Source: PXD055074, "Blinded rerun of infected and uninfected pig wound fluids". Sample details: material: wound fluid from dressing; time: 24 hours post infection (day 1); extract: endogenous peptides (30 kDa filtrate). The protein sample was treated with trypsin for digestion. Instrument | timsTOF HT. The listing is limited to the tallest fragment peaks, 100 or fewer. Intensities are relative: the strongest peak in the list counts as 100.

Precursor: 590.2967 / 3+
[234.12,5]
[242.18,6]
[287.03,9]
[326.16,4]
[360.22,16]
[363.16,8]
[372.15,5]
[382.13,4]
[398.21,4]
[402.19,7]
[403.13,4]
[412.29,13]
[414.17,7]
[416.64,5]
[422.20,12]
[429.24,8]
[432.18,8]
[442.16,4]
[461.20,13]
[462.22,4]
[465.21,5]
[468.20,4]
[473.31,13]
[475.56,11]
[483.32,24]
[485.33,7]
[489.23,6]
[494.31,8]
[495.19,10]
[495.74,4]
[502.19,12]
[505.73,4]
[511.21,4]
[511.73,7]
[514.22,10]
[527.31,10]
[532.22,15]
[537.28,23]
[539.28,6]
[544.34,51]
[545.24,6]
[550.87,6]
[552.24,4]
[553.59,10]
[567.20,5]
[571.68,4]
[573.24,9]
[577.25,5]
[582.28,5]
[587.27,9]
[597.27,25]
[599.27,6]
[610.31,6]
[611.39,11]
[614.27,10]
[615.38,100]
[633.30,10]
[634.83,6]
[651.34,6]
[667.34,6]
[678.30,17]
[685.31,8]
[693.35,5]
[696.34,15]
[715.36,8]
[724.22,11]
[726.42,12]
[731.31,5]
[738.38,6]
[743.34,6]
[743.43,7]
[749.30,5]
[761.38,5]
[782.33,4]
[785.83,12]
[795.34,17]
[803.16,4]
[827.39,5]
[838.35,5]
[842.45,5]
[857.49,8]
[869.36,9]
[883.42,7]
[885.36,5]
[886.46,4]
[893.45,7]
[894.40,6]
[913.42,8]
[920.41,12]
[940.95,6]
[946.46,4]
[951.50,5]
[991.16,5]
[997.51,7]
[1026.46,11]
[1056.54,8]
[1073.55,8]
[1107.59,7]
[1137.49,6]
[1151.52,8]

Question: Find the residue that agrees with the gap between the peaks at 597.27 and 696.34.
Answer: The residue mass of valine (V) is 99.07, which matches the gap of 99.07.

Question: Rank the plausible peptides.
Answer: SFSQFVSENQAALKVN
Reliability: 99%

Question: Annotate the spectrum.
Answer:
  360.22 y3
  372.15 ENQ internal
  412.29 ALKV internal
  429.24 y8 2+
  473.31 y4
  527.31 y5-NH3
  537.28 y10 2+
  544.34 y5
  597.27 b5
  615.38 y6
  651.34 y12-H2O 2+
  696.34 b6
  726.42 y7-NH3
  743.43 y7
  857.49 y8
  894.40 b8-H2O
  1026.46 b9
  1056.54 y10-NH3
  1073.55 y10
  1137.49 b10-NH3

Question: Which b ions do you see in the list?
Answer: b5, b6 and b9.

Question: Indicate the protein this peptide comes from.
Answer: NmrA-like family domain-containing protein 1 (LOC110256379, A0A8D1A0W0), residues 284 to 299; the same sequence is also encoded elsewhere (other genes: 2).